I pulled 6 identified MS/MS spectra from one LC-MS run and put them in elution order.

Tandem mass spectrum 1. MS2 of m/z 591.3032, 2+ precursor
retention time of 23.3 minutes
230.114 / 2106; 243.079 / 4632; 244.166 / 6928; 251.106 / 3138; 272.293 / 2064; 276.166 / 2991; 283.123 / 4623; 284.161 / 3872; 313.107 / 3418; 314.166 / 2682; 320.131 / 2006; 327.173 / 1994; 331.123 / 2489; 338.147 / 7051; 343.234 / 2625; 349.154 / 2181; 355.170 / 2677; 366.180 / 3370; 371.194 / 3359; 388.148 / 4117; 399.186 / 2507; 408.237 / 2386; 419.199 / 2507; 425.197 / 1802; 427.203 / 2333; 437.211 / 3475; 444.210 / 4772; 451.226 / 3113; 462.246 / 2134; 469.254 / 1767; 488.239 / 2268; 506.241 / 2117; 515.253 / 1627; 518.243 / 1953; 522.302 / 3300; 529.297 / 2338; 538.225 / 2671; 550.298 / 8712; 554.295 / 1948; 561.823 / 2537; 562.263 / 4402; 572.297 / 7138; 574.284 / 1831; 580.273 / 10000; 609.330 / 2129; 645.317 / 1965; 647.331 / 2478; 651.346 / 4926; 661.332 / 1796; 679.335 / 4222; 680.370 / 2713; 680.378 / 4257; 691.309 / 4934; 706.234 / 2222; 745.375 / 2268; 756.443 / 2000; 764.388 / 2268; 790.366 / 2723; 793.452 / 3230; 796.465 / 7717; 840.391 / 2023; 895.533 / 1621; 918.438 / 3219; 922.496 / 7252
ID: MQELAEHVPK
Probability: 0.90
Intensity explained: 15%
Species: Arabidopsis thaliana
Annotated peaks:
230.114 / 2106 "unassigned"; 243.079 / 4632 "b2-NH3"; 244.166 / 6928 "y2"; 251.106 / 3138 "unassigned"; 272.293 / 2064 "unassigned"; 276.166 / 2991 "unassigned"; 283.123 / 4623 "unassigned"; 284.161 / 3872 "unassigned"; 313.107 / 3418 "unassigned"; 314.166 / 2682 "unassigned"; 320.131 / 2006 "unassigned"; 327.173 / 1994 "unassigned"; 331.123 / 2489 "unassigned"; 338.147 / 7051 "unassigned"; 343.234 / 2625 "y3"; 349.154 / 2181 "unassigned"; 355.170 / 2677 "unassigned"; 366.180 / 3370 "unassigned"; 371.194 / 3359 "unassigned"; 388.148 / 4117 "unassigned"; 399.186 / 2507 "unassigned"; 408.237 / 2386 "unassigned"; 419.199 / 2507 "unassigned"; 425.197 / 1802 "unassigned"; 427.203 / 2333 "unassigned"; 437.211 / 3475 "unassigned"; 444.210 / 4772 "unassigned"; 451.226 / 3113 "unassigned"; 462.246 / 2134 "unassigned"; 469.254 / 1767 "unassigned"; 488.239 / 2268 "unassigned"; 506.241 / 2117 "unassigned"; 515.253 / 1627 "unassigned"; 518.243 / 1953 "b9(2+)"; 522.302 / 3300 "unassigned"; 529.297 / 2338 "unassigned"; 538.225 / 2671 "unassigned"; 550.298 / 8712 "unassigned"; 554.295 / 1948 "unassigned"; 561.823 / 2537 "unassigned"; 562.263 / 4402 "unassigned"; 572.297 / 7138 "unassigned"; 574.284 / 1831 "unassigned"; 580.273 / 10000 "unassigned"; 609.330 / 2129 "y5"; 645.317 / 1965 "unassigned"; 647.331 / 2478 "unassigned"; 651.346 / 4926 "unassigned"; 661.332 / 1796 "unassigned"; 679.335 / 4222 "unassigned"; 680.370 / 2713 "y6"; 680.378 / 4257 "unassigned"; 691.309 / 4934 "unassigned"; 706.234 / 2222 "unassigned"; 745.375 / 2268 "unassigned"; 756.443 / 2000 "unassigned"; 764.388 / 2268 "unassigned"; 790.366 / 2723 "unassigned"; 793.452 / 3230 "y7"; 796.465 / 7717 "unassigned"; 840.391 / 2023 "unassigned"; 895.533 / 1621 "unassigned"; 918.438 / 3219 "unassigned"; 922.496 / 7252 "y8"

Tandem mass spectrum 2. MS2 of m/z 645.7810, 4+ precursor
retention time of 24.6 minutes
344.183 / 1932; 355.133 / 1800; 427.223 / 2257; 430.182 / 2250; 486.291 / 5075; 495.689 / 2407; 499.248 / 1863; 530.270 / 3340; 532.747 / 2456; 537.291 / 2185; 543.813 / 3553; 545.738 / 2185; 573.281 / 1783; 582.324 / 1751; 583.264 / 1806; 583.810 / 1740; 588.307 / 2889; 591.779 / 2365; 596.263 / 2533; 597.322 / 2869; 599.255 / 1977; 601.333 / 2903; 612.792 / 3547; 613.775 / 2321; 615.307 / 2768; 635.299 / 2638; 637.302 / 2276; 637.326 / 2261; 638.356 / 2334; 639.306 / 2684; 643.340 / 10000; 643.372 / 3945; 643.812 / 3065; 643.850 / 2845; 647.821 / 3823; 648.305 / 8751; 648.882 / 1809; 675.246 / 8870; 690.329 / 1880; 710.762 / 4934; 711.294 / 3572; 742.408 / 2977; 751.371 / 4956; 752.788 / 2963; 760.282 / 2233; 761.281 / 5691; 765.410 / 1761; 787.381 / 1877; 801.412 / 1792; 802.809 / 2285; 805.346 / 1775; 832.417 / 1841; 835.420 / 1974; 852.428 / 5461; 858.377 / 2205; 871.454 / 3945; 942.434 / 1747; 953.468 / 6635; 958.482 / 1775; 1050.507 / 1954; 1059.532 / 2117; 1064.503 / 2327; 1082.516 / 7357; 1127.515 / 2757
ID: GHDADVEHEEDDATTSEQQPIEK
Probability: 0.90
Intensity explained: 23%
Annotated peaks:
344.183 / 1932 "unassigned"; 355.133 / 1800 "unassigned"; 427.223 / 2257 "y7-H2O(2+)"; 430.182 / 2250 "unassigned"; 486.291 / 5075 "y4"; 495.689 / 2407 "unassigned"; 499.248 / 1863 "unassigned"; 530.270 / 3340 "y9(2+)"; 532.747 / 2456 "unassigned"; 537.291 / 2185 "unassigned"; 543.813 / 3553 "unassigned"; 545.738 / 2185 "unassigned"; 573.281 / 1783 "unassigned"; 582.324 / 1751 "unassigned"; 583.264 / 1806 "unassigned"; 583.810 / 1740 "unassigned"; 588.307 / 2889 "unassigned"; 591.779 / 2365 "unassigned"; 596.263 / 2533 "unassigned"; 597.322 / 2869 "y5-NH3"; 599.255 / 1977 "unassigned"; 601.333 / 2903 "unassigned"; 612.792 / 3547 "unassigned"; 613.775 / 2321 "unassigned"; 615.307 / 2768 "unassigned"; 635.299 / 2638 "unassigned"; 637.302 / 2276 "unassigned"; 637.326 / 2261 "unassigned"; 638.356 / 2334 "unassigned"; 639.306 / 2684 "unassigned"; 643.340 / 10000 "unassigned"; 643.372 / 3945 "unassigned"; 643.812 / 3065 "unassigned"; 643.850 / 2845 "unassigned"; 647.821 / 3823 "unassigned"; 648.305 / 8751 "unassigned"; 648.882 / 1809 "unassigned"; 675.246 / 8870 "b12(2+)"; 690.329 / 1880 "unassigned"; 710.762 / 4934 "b13(2+)"; 711.294 / 3572 "unassigned"; 742.408 / 2977 "y6"; 751.371 / 4956 "unassigned"; 752.788 / 2963 "unassigned"; 760.282 / 2233 "unassigned"; 761.281 / 5691 "b14(2+)"; 765.410 / 1761 "unassigned"; 787.381 / 1877 "unassigned"; 801.412 / 1792 "unassigned"; 802.809 / 2285 "b15-H2O(2+)"; 805.346 / 1775 "unassigned"; 832.417 / 1841 "unassigned"; 835.420 / 1974 "unassigned"; 852.428 / 5461 "unassigned"; 858.377 / 2205 "unassigned"; 871.454 / 3945 "y7"; 942.434 / 1747 "unassigned"; 953.468 / 6635 "unassigned"; 958.482 / 1775 "y8"; 1050.507 / 1954 "unassigned"; 1059.532 / 2117 "y9"; 1064.503 / 2327 "unassigned"; 1082.516 / 7357 "unassigned"; 1127.515 / 2757 "unassigned"

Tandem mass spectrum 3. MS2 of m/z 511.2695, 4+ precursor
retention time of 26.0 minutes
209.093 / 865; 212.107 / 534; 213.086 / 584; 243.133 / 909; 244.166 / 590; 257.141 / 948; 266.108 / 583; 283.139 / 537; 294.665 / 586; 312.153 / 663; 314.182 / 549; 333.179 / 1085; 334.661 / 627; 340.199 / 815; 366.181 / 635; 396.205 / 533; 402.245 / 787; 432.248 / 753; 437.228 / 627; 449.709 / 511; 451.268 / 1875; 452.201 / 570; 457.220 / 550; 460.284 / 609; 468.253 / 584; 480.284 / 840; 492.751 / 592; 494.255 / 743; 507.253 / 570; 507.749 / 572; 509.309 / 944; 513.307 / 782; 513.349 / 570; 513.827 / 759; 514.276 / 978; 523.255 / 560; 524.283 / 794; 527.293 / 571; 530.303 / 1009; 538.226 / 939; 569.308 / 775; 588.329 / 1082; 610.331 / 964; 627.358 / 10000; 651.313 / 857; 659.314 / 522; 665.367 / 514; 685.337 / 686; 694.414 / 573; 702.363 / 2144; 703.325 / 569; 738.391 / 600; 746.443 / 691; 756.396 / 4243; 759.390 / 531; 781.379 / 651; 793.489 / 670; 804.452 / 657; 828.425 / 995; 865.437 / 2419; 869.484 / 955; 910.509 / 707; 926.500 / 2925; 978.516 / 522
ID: NGKPNKPDVNLYNHYLR
Probability: 0.90
Intensity explained: 15%
Annotated peaks:
209.093 / 865 "unassigned"; 212.107 / 534 "unassigned"; 213.086 / 584 "unassigned"; 243.133 / 909 "unassigned"; 244.166 / 590 "unassigned"; 257.141 / 948 "unassigned"; 266.108 / 583 "unassigned"; 283.139 / 537 "b3-NH3"; 294.665 / 586 "y4(2+)"; 312.153 / 663 "unassigned"; 314.182 / 549 "unassigned"; 333.179 / 1085 "unassigned"; 334.661 / 627 "unassigned"; 340.199 / 815 "unassigned"; 366.181 / 635 "unassigned"; 396.205 / 533 "unassigned"; 402.245 / 787 "unassigned"; 432.248 / 753 "unassigned"; 437.228 / 627 "unassigned"; 449.709 / 511 "unassigned"; 451.268 / 1875 "y3"; 452.201 / 570 "unassigned"; 457.220 / 550 "unassigned"; 460.284 / 609 "unassigned"; 468.253 / 584 "unassigned"; 480.284 / 840 "unassigned"; 492.751 / 592 "unassigned"; 494.255 / 743 "unassigned"; 507.253 / 570 "unassigned"; 507.749 / 572 "unassigned"; 509.309 / 944 "unassigned"; 513.307 / 782 "unassigned"; 513.349 / 570 "unassigned"; 513.827 / 759 "unassigned"; 514.276 / 978 "unassigned"; 523.255 / 560 "unassigned"; 524.283 / 794 "unassigned"; 527.293 / 571 "unassigned"; 530.303 / 1009 "unassigned"; 538.226 / 939 "unassigned"; 569.308 / 775 "unassigned"; 588.329 / 1082 "y4"; 610.331 / 964 "unassigned"; 627.358 / 10000 "unassigned"; 651.313 / 857 "unassigned"; 659.314 / 522 "unassigned"; 665.367 / 514 "unassigned"; 685.337 / 686 "y5-NH3"; 694.414 / 573 "unassigned"; 702.363 / 2144 "y5"; 703.325 / 569 "unassigned"; 738.391 / 600 "unassigned"; 746.443 / 691 "unassigned"; 756.396 / 4243 "unassigned"; 759.390 / 531 "unassigned"; 781.379 / 651 "unassigned"; 793.489 / 670 "unassigned"; 804.452 / 657 "unassigned"; 828.425 / 995 "unassigned"; 865.437 / 2419 "y6"; 869.484 / 955 "unassigned"; 910.509 / 707 "unassigned"; 926.500 / 2925 "unassigned"; 978.516 / 522 "y7"

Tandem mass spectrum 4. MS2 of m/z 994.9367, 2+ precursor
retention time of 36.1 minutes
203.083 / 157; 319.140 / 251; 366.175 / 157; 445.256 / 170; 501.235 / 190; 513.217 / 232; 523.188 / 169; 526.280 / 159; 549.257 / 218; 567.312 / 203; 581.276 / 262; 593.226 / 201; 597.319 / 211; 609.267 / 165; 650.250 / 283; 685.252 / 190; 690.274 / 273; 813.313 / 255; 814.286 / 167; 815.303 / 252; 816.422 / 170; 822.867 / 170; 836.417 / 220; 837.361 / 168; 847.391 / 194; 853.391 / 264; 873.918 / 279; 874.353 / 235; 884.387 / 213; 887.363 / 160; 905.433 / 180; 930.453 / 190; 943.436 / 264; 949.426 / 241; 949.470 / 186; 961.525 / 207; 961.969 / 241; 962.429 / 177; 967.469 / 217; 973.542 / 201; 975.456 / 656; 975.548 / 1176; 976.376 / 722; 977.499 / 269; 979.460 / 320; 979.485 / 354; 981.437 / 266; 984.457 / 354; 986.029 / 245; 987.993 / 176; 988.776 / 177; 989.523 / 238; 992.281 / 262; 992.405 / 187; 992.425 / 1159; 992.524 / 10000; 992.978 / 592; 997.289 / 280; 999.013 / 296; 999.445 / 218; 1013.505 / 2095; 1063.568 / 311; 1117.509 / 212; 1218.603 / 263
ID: SM[Oxidation]ESAQYYPENDLAQAR
Probability: 0.90
Intensity explained: 12%
Annotated peaks:
203.083 / 157 "unassigned"; 319.140 / 251 "unassigned"; 366.175 / 157 "unassigned"; 445.256 / 170 "y4"; 501.235 / 190 "unassigned"; 513.217 / 232 "unassigned"; 523.188 / 169 "unassigned"; 526.280 / 159 "unassigned"; 549.257 / 218 "unassigned"; 567.312 / 203 "unassigned"; 581.276 / 262 "unassigned"; 593.226 / 201 "unassigned"; 597.319 / 211 "unassigned"; 609.267 / 165 "unassigned"; 650.250 / 283 "b6"; 685.252 / 190 "unassigned"; 690.274 / 273 "unassigned"; 813.313 / 255 "b7"; 814.286 / 167 "unassigned"; 815.303 / 252 "unassigned"; 816.422 / 170 "unassigned"; 822.867 / 170 "unassigned"; 836.417 / 220 "unassigned"; 837.361 / 168 "unassigned"; 847.391 / 194 "unassigned"; 853.391 / 264 "unassigned"; 873.918 / 279 "unassigned"; 874.353 / 235 "unassigned"; 884.387 / 213 "unassigned"; 887.363 / 160 "unassigned"; 905.433 / 180 "unassigned"; 930.453 / 190 "unassigned"; 943.436 / 264 "unassigned"; 949.426 / 241 "unassigned"; 949.470 / 186 "unassigned"; 961.525 / 207 "unassigned"; 961.969 / 241 "unassigned"; 962.429 / 177 "unassigned"; 967.469 / 217 "unassigned"; 973.542 / 201 "unassigned"; 975.456 / 656 "unassigned"; 975.548 / 1176 "unassigned"; 976.376 / 722 "b8"; 977.499 / 269 "unassigned"; 979.460 / 320 "unassigned"; 979.485 / 354 "unassigned"; 981.437 / 266 "unassigned"; 984.457 / 354 "unassigned"; 986.029 / 245 "unassigned"; 987.993 / 176 "unassigned"; 988.776 / 177 "unassigned"; 989.523 / 238 "unassigned"; 992.281 / 262 "unassigned"; 992.405 / 187 "unassigned"; 992.425 / 1159 "unassigned"; 992.524 / 10000 "unassigned"; 992.978 / 592 "unassigned"; 997.289 / 280 "unassigned"; 999.013 / 296 "unassigned"; 999.445 / 218 "unassigned"; 1013.505 / 2095 "y9"; 1063.568 / 311 "unassigned"; 1117.509 / 212 "unassigned"; 1218.603 / 263 "unassigned"

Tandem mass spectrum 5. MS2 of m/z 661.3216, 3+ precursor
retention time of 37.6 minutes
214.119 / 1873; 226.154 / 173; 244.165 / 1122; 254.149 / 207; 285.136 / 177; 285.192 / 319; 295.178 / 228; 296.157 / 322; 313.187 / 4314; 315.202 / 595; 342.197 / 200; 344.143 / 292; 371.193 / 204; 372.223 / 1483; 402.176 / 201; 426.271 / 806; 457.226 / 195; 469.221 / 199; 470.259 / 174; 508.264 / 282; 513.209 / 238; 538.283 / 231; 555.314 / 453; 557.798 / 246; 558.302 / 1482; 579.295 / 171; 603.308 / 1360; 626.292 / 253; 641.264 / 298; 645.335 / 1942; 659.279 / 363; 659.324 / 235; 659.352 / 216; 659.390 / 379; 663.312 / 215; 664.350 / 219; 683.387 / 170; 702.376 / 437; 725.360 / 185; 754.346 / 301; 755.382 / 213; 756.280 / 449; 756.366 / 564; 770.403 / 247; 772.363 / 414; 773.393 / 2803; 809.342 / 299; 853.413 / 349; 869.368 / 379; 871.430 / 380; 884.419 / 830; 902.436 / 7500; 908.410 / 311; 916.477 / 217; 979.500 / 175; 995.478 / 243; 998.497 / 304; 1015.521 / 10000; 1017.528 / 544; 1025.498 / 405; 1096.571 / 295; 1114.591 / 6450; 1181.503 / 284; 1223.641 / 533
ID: ADHLEGADVSADVVPTETR
Probability: 0.90
Intensity explained: 5%
Annotated peaks:
214.119 / 1873 "unassigned"; 226.154 / 173 "unassigned"; 244.165 / 1122 "unassigned"; 254.149 / 207 "unassigned"; 285.136 / 177 "unassigned"; 285.192 / 319 "unassigned"; 295.178 / 228 "unassigned"; 296.157 / 322 "unassigned"; 313.187 / 4314 "unassigned"; 315.202 / 595 "unassigned"; 342.197 / 200 "unassigned"; 344.143 / 292 "unassigned"; 371.193 / 204 "unassigned"; 372.223 / 1483 "unassigned"; 402.176 / 201 "unassigned"; 426.271 / 806 "unassigned"; 457.226 / 195 "unassigned"; 469.221 / 199 "unassigned"; 470.259 / 174 "unassigned"; 508.264 / 282 "unassigned"; 513.209 / 238 "unassigned"; 538.283 / 231 "unassigned"; 555.314 / 453 "unassigned"; 557.798 / 246 "unassigned"; 558.302 / 1482 "unassigned"; 579.295 / 171 "unassigned"; 603.308 / 1360 "y5"; 626.292 / 253 "unassigned"; 641.264 / 298 "unassigned"; 645.335 / 1942 "unassigned"; 659.279 / 363 "unassigned"; 659.324 / 235 "unassigned"; 659.352 / 216 "unassigned"; 659.390 / 379 "unassigned"; 663.312 / 215 "unassigned"; 664.350 / 219 "unassigned"; 683.387 / 170 "unassigned"; 702.376 / 437 "y6"; 725.360 / 185 "unassigned"; 754.346 / 301 "unassigned"; 755.382 / 213 "unassigned"; 756.280 / 449 "unassigned"; 756.366 / 564 "unassigned"; 770.403 / 247 "unassigned"; 772.363 / 414 "unassigned"; 773.393 / 2803 "unassigned"; 809.342 / 299 "b8"; 853.413 / 349 "unassigned"; 869.368 / 379 "unassigned"; 871.430 / 380 "unassigned"; 884.419 / 830 "unassigned"; 902.436 / 7500 "unassigned"; 908.410 / 311 "b9"; 916.477 / 217 "y8"; 979.500 / 175 "unassigned"; 995.478 / 243 "unassigned"; 998.497 / 304 "unassigned"; 1015.521 / 10000 "unassigned"; 1017.528 / 544 "unassigned"; 1025.498 / 405 "unassigned"; 1096.571 / 295 "unassigned"; 1114.591 / 6450 "unassigned"; 1181.503 / 284 "b12"; 1223.641 / 533 "unassigned"

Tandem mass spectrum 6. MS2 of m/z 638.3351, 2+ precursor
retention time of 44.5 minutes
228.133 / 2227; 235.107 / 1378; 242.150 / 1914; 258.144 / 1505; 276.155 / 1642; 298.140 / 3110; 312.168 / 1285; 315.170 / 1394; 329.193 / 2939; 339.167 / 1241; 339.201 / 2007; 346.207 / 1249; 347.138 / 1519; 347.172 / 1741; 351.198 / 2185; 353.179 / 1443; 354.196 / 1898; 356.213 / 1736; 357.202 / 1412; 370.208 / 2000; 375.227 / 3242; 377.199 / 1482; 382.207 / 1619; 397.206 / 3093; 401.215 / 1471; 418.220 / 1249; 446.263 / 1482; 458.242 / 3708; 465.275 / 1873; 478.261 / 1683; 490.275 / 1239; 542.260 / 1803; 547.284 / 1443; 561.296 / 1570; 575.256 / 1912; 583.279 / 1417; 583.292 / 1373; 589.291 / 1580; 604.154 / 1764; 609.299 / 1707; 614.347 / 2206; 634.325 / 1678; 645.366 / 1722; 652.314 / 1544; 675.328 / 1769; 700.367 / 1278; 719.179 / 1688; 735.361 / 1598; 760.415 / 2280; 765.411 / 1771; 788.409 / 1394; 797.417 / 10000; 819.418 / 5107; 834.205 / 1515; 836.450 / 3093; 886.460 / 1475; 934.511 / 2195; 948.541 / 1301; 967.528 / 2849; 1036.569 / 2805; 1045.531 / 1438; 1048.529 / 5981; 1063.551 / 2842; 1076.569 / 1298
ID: NIDLSVC[Carbamidomethyl]VVEK
Probability: 0.90
Intensity explained: 13%
Annotated peaks:
228.133 / 2227 "b2"; 235.107 / 1378 "unassigned"; 242.150 / 1914 "unassigned"; 258.144 / 1505 "y2-H2O"; 276.155 / 1642 "y2"; 298.140 / 3110 "unassigned"; 312.168 / 1285 "unassigned"; 315.170 / 1394 "a3"; 329.193 / 2939 "unassigned"; 339.167 / 1241 "unassigned"; 339.201 / 2007 "unassigned"; 346.207 / 1249 "unassigned"; 347.138 / 1519 "unassigned"; 347.172 / 1741 "unassigned"; 351.198 / 2185 "unassigned"; 353.179 / 1443 "unassigned"; 354.196 / 1898 "unassigned"; 356.213 / 1736 "unassigned"; 357.202 / 1412 "unassigned"; 370.208 / 2000 "unassigned"; 375.227 / 3242 "y3"; 377.199 / 1482 "unassigned"; 382.207 / 1619 "unassigned"; 397.206 / 3093 "unassigned"; 401.215 / 1471 "unassigned"; 418.220 / 1249 "unassigned"; 446.263 / 1482 "unassigned"; 458.242 / 3708 "unassigned"; 465.275 / 1873 "unassigned"; 478.261 / 1683 "unassigned"; 490.275 / 1239 "unassigned"; 542.260 / 1803 "unassigned"; 547.284 / 1443 "unassigned"; 561.296 / 1570 "unassigned"; 575.256 / 1912 "unassigned"; 583.279 / 1417 "unassigned"; 583.292 / 1373 "unassigned"; 589.291 / 1580 "unassigned"; 604.154 / 1764 "unassigned"; 609.299 / 1707 "unassigned"; 614.347 / 2206 "unassigned"; 634.325 / 1678 "y5"; 645.366 / 1722 "unassigned"; 652.314 / 1544 "unassigned"; 675.328 / 1769 "unassigned"; 700.367 / 1278 "unassigned"; 719.179 / 1688 "unassigned"; 735.361 / 1598 "unassigned"; 760.415 / 2280 "unassigned"; 765.411 / 1771 "unassigned"; 788.409 / 1394 "unassigned"; 797.417 / 10000 "unassigned"; 819.418 / 5107 "unassigned"; 834.205 / 1515 "unassigned"; 836.450 / 3093 "unassigned"; 886.460 / 1475 "unassigned"; 934.511 / 2195 "unassigned"; 948.541 / 1301 "unassigned"; 967.528 / 2849 "unassigned"; 1036.569 / 2805 "unassigned"; 1045.531 / 1438 "unassigned"; 1048.529 / 5981 "y9"; 1063.551 / 2842 "unassigned"; 1076.569 / 1298 "unassigned"

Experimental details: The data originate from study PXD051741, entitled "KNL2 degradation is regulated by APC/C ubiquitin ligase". The sample analysed here came from Arabidopsis thaliana. Conditions of this sample: extract: IgG bead affinity purification, in-gel tryptic digest. Protein cleavage by trypsin. MS/MS acquired on maXis.